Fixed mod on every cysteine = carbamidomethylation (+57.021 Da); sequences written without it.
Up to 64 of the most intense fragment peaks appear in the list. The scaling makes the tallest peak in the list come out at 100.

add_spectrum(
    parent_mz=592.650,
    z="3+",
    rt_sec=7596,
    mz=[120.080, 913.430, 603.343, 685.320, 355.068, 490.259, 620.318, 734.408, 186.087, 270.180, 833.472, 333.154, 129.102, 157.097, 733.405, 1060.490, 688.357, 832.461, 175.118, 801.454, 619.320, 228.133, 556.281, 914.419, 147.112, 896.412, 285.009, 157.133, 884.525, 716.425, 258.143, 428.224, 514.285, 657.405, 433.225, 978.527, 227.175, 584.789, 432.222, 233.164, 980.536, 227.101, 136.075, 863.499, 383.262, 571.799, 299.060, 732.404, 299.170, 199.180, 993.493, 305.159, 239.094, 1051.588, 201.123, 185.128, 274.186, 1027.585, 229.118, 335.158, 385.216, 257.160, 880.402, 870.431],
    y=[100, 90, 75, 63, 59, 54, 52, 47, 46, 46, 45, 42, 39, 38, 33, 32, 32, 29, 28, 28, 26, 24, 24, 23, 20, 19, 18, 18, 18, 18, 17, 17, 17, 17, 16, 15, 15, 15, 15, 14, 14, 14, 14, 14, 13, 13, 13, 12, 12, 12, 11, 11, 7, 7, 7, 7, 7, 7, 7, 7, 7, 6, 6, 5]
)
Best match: [Carbamyl]-RLDQELDFILSQQK - 90%
Formula: C77H126N22O26; Explained intensity: 39%; Bond coverage: 9 of 13; Source protein: Nuclear pore glycoprotein p62 (NUP62, P37198); Location: 388-401; Protein's organism: Homo sapiens
Annotation: {"147.112": "y1", "490.259": "y4", "603.343": "y5", "716.425": "y6", "863.499": "y7", "978.527": "y8", "428.224": "b3", "556.281": "b4", "685.320": "b5", "913.430": "b7", "1060.490": "b8", "129.102": "y1-H2O", "257.160": "y2-H2O", "258.143": "y2-NH3", "385.216": "y3-H2O", "896.412": "b7-NH3", "120.080": "imm. F"}

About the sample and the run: Sampled organism(s): Homo sapiens. Conditions of this sample: run type: fraction series; strain: HEK293; material: cells; dose: 1 mg peptide; fraction: 01. The protease here was trypsin. Method used for fragmentation: HCD.